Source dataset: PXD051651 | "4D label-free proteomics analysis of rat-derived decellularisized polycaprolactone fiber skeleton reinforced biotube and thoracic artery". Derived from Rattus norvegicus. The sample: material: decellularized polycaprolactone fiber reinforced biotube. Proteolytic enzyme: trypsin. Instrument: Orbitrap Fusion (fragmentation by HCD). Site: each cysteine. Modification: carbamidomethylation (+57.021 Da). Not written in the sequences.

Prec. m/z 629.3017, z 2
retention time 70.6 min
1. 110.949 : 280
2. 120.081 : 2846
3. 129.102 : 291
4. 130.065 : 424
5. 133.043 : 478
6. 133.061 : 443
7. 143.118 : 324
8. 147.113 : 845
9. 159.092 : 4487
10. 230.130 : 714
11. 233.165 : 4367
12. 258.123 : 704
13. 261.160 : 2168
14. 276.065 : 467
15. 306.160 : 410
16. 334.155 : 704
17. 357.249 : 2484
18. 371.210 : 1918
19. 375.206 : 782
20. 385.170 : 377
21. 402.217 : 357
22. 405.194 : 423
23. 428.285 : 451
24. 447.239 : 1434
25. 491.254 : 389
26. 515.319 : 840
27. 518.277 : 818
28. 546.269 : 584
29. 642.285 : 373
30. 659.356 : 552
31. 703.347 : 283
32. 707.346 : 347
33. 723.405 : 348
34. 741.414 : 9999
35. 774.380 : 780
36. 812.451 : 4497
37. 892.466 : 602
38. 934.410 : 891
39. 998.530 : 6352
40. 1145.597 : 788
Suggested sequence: [Gln->pyro-Glu]-QLVCDLGNPMK, 90%
Mods: cyclisation to pyroglutamate on the N-terminus
Elemental formula: C53H88N14O17S2
Theoretical neutral mass: 1256.5893 Da
Error: -0.4 ppm
Intensity explained: 9%
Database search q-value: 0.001
Source protein: Integrin subunit alpha 5 (Itga5, A0A8I6A7G7)
Residues: 777-787
Protein's organism: Rattus norvegicus
Measured neutral mass: 1256.589 Da
Residues the ladder does not order: Q1-V3, G7-N8, P9-M10
Fragment annotation:
147.113: y1
375.206: y3
546.269: y5
659.356: y6
774.380: y7
934.410: y8
129.102: y1-H2O
133.043: immonium C(cam)